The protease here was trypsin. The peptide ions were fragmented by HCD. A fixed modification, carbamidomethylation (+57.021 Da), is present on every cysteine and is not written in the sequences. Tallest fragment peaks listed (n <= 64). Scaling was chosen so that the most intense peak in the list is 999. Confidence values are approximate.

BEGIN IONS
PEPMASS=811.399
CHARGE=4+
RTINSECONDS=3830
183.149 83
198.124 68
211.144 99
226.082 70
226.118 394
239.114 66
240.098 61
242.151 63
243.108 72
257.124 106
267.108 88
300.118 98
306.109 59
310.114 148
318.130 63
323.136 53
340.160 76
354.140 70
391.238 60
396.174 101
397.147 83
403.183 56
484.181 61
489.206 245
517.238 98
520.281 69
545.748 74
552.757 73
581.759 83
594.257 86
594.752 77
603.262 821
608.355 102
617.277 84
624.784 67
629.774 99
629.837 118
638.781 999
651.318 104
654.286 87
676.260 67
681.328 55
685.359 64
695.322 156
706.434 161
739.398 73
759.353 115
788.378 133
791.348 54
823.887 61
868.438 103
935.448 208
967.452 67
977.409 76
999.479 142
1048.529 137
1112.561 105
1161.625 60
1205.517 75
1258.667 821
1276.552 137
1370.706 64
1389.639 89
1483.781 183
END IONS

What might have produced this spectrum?
[Carbamyl]-EHSSLGHADLDALQQNPQPLIFHMEMLK
Confidence: firm
Other candidates: none close

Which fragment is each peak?
391.238 (y3); 520.281 (y4); 651.318 (y5); 788.378 (y6); 935.448 (y7); 1048.529 (y8); 1161.625 (y9); 1258.667 (y10); 629.837 (y10^2); 1483.781 (y12); 310.114 (b2); 397.147 (b3); 484.181 (b4); 654.286 (b6); 791.348 (b7); 396.174 (b7^2); 977.409 (b9); 489.206 (b9^2); 545.748 (b10^2); 1205.517 (b11); 603.262 (b11^2); 1276.552 (b12); 638.781 (b12^2); 1389.639 (b13); 695.322 (b13^2); 759.353 (b14^2); 685.359 (y11-NH3^2); 594.257 (b11-H2O^2); 629.774 (b12-H2O^2); 183.149 (internal PL-CO); 198.124 (internal PQ-CO); 211.144 (internal PL); 226.118 (internal PQ); 242.151 (internal LQ); 243.108 (internal QN); 257.124 (internal QQ); 340.160 (internal QNP); 608.355 (internal PLIFH); 739.398 (internal PLIFHM)